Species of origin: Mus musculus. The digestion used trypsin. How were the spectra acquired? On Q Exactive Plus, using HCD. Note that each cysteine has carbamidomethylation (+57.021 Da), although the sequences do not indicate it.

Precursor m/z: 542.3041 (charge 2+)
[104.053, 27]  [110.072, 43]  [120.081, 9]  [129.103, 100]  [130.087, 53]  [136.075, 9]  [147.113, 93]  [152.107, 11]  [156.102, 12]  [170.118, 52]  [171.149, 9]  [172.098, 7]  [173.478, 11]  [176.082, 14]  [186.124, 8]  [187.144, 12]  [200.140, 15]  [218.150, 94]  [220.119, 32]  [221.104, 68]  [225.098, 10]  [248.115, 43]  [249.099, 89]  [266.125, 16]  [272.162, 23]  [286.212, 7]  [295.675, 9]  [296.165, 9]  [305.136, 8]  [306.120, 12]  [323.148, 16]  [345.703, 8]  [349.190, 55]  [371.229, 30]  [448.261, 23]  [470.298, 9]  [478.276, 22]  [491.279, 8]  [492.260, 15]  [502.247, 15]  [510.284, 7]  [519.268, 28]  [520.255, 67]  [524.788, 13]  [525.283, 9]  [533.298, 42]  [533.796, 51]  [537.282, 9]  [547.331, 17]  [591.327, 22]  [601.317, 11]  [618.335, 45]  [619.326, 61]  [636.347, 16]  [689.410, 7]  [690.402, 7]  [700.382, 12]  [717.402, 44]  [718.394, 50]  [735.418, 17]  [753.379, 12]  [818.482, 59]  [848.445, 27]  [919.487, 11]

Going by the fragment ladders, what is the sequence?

Precursor (2+) at m/z 542.3041: neutral mass 1082.594 Da.

From a start of water plus a proton (19.018), the y ions read from the C-terminal end:
y1 147.113: +128.095 = K
y2 218.150: +71.037 = A
y3 349.190: +131.040 = M
y4 448.261: +99.071 = V
y5 547.331: +99.070 = V
y 818.482: +271.151 = a stretch of undetermined residues
From the final y ion to the full peptide (MH+): 265.12 = a mass that would fit H + Q

b series from the N-terminal end, starting value H+ (1.007):
b2 266.125: +265.118 = a mass that would fit H + Q
b3 323.148: +57.023 = G
b 537.282: +214.134 = a mass that would fit L/I + T
b 636.347: +99.065 = V
b 735.418: +99.071 = V
Beyond the last b ion, up to the whole peptide (MH+, less water): 330.17 = a stretch of undetermined residues

Partial sequence: [265.118 Da]G[214.134 Da]VVMAK.

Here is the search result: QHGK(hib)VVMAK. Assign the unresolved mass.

Gap 265.118 -> QH (265.117)
Gap 214.134 -> K(hib) (214.132)
Its calculated mass is 1082.591 Da, and the precursor gives 1082.594.

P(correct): 90%
Explained peaks: 147.113 -> y1, 218.150 -> y2, 349.190 -> y3, 448.261 -> y4, 547.331 -> y5, 818.482 -> y7, 478.276 -> y8 2+, 266.125 -> b2, 323.148 -> b3, 537.282 -> b4, 636.347 -> b5, 735.418 -> b6, 129.103 -> y1-H2O, 130.087 -> y1-NH3, 200.140 -> y2-H2O, 248.115 -> b2-H2O, 249.099 -> b2-NH3, 305.136 -> b3-H2O, 306.120 -> b3-NH3, 519.268 -> b4-H2O, 520.255 -> b4-NH3, 618.335 -> b5-H2O, 619.326 -> b5-NH3, 717.402 -> b6-H2O, 718.394 -> b6-NH3, 848.445 -> b7-H2O, 919.487 -> b8-H2O, 533.298 -> prec-H2O 2+, 533.796 -> prec-NH3 2+, 272.162 -> internal-GK(hib), 371.229 -> internal-GK(hib)V, 470.298 -> internal-GK(hib)VV, 104.053 -> imm M, 110.072 -> imm H